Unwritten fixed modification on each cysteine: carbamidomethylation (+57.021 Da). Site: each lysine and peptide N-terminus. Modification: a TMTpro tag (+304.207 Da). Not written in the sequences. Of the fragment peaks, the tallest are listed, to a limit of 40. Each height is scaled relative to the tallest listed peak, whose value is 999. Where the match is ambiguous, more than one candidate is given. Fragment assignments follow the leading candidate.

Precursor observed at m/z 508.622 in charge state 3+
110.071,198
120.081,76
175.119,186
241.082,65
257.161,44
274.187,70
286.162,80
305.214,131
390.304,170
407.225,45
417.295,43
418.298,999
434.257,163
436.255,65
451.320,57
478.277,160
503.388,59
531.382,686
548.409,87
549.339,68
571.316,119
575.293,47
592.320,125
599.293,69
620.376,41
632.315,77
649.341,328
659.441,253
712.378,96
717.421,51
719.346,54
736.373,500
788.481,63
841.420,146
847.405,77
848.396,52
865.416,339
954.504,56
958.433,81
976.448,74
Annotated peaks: F immonium = 120.081, y1 = 175.119, y2-NH3 = 257.161, y2 = 274.187, cleaved tag = 305.214, a1 = 390.304, b1 = 418.298, y4 = 478.277, a2 = 503.388, b2 = 531.382, y5-NH3 = 575.293, y5 = 592.320, y6-NH3 = 632.315, y6 = 649.341, b3 = 659.441, y7-NH3 = 719.346, y7 = 736.373, b4 = 788.481, y8-H2O = 847.405, y8-NH3 = 848.396, y8 = 865.416, y9-NH3 = 976.448
Candidate peptides:
  LLQESGNGFVR	firm
Chemical formula: C61[13C]7H111N17[15N]2O20
Calculated mass: 1522.8428 Da
Bond coverage: 9 of 10
From protein: 1-phosphatidylinositol 4,5-bisphosphate phosphodiesterase delta-1 (Plcd1, P10688)
Residues: 531-541
Taxon: Rattus norvegicus
Neutral mass: 1522.844 Da
Order not fixed by the main ion series: G8-F9

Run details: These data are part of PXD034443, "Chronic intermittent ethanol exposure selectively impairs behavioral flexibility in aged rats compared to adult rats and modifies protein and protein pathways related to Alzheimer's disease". The biological source of the sample is Rattus norvegicus. Recorded for this sample: material: hippocampus; time: aged (70 weeks old at start); tmt mix: ethanol gavage and water gavage rats; fraction: 6. Digestion: trypsin. MS used: Q Exactive HF.